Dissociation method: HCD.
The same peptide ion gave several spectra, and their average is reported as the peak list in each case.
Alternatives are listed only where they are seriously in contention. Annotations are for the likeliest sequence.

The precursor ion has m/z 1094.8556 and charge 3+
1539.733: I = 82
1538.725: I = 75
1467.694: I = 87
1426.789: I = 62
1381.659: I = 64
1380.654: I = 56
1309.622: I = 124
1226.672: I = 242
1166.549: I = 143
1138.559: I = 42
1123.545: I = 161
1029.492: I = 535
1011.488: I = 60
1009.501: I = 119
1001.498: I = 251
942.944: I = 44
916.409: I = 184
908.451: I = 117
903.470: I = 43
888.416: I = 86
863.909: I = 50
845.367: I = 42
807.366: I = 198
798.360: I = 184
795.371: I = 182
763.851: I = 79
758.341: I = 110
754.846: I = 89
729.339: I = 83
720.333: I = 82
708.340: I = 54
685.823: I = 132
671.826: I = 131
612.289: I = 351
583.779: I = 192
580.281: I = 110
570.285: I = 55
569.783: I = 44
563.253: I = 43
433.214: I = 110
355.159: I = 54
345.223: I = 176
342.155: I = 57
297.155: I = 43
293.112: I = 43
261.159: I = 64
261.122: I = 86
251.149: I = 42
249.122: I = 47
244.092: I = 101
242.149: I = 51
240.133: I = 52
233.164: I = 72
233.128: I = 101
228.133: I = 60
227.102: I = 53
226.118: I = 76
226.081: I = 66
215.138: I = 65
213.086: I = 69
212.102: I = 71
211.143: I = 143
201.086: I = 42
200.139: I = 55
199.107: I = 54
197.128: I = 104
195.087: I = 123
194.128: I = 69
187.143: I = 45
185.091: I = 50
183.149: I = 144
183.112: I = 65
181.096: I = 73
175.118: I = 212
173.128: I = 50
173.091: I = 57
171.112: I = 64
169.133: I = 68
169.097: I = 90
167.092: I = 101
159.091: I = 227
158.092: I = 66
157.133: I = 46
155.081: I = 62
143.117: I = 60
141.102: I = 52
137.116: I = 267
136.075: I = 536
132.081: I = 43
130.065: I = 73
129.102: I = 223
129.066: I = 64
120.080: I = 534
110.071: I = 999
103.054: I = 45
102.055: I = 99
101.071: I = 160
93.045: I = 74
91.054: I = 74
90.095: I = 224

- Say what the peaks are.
  175.118 (y1 +R), 433.214 (y4 +GSN), 580.281 (y5 +F), 708.340 (y6 +Q), 795.371 (y7 +S), 908.451 (y8 +L), 1009.501 (y9 +T), 1123.545 (y10 +N), 1309.622 (y11 +W), 1380.654 (y12 +A), 1467.694 (y13 +S), 1538.725 (y14 +A), 201.086 (b2 +EA), 758.341 (b7), 845.367 (b8 +S), 916.409 (b9 +A), 1029.492 (b10 +L), 1166.549 (b11 +H), 583.779 (b11^2), 612.289 (b12^2 +G), 685.823 (b13^2 +F), 729.339 (b14^2 +S), 158.092 (y1-NH3), 563.253 (y5-NH3), 1011.488 (b10-H2O), 720.333 (b14-H2O^2), 763.851 (b15-H2O^2), 807.366 (b16-H2O^2), 863.909 (b17-H2O^2), 942.944 (b19-H2O^2), 102.055 (a1), 173.091 (a2), 888.416 (a9), 1001.498 (a10), 1138.559 (a11), 167.092 (int. HG-CO), 187.143 (int. TL-CO), 195.087 (int. HG), 197.128 (int. TL-H2O), 215.138 (int. TL), 251.149 (int. LH), 342.155 (int. HGF), 101.071 (Q immonium), 110.071 (H immonium), 120.080 (F immonium), 159.091 (W immonium), 1381.659 (y12 M+1), 1539.733 (y14 M+1)

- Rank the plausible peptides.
  EASNRAESALHGFSSSIASAWNTLSQFGSNR, confident

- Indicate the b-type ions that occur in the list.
  b2, b7, b8, b9, b10, b11, b12, b13 and b14.